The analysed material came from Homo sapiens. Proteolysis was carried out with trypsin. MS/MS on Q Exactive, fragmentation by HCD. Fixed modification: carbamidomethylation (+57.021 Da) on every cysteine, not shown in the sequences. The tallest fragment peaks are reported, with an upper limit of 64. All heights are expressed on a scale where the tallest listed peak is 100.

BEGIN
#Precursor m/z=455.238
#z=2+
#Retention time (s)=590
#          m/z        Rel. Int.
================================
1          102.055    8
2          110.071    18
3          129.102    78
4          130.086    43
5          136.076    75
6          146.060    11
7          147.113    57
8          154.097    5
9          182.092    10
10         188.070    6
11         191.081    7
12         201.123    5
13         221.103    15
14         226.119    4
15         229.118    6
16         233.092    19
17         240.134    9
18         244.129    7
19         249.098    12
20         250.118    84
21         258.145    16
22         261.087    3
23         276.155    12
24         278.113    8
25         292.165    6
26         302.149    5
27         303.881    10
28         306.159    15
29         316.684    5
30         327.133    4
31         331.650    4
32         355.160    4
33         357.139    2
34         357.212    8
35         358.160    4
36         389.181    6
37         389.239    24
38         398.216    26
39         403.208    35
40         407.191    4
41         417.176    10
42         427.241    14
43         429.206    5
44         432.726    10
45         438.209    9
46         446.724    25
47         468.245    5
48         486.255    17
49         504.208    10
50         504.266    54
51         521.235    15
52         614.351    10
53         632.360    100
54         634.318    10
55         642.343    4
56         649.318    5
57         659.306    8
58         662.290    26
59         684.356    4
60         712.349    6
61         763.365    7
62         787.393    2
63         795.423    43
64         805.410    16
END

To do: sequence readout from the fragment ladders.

A neutral mass of 908.461 Da follows from the precursor at m/z 455.238 with charge 2+.

From a start of water plus a proton (19.018), the y ions read from the C-terminal end:
y1 147.113: +128.095 = K
y2 276.155: +129.042 = E
y3 389.239: +113.084 = L/I
y4 504.266: +115.027 = D
y5 632.360: +128.094 = K
y6 795.423: +163.063 = Y
From: last y ion; to: whole peptide (MH+); difference: 114.05 = N

The b ions, taken from the N-terminus, build up from a proton (1.007):
b2 278.113: +277.106 = a gap that fits N + Y (order open)
b4 521.235: +243.122 = a gap that fits D + K, or R + S (order open)
b5 634.318: +113.083 = L/I
b6 763.365: +129.047 = E
Interval from the last b ion to the full peptide (MH+ less H2O): 128.09 = K

Sequence matched: NYKDLEK (theoretical mass 908.460 Da). The mass differences alone cannot distinguish L from I.

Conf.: very strong
Marked peaks: 147.11 y1; 276.16 y2; 389.24 y3; 504.27 y4; 632.36 y5; 316.68 y5++; 795.42 y6; 398.22 y6++; 278.11 b2; 521.24 b4; 634.32 b5; 763.37 b6; 129.10 y1-H2O; 130.09 y1-NH3; 258.15 y2-H2O; 486.26 y4-H2O; 614.35 y5-H2O; 261.09 b2-NH3; 389.18 b3-NH3; 504.21 b4-NH3; 250.12 a2; 446.72 precursor-NH3++; 201.12 internal DL-CO; 229.12 internal DL; 244.13 internal KD; 292.17 internal YK; 357.21 internal KDL; 358.16 internal DLE; 407.19 internal YKD; 102.06 Imm-E; 136.08 Imm-Y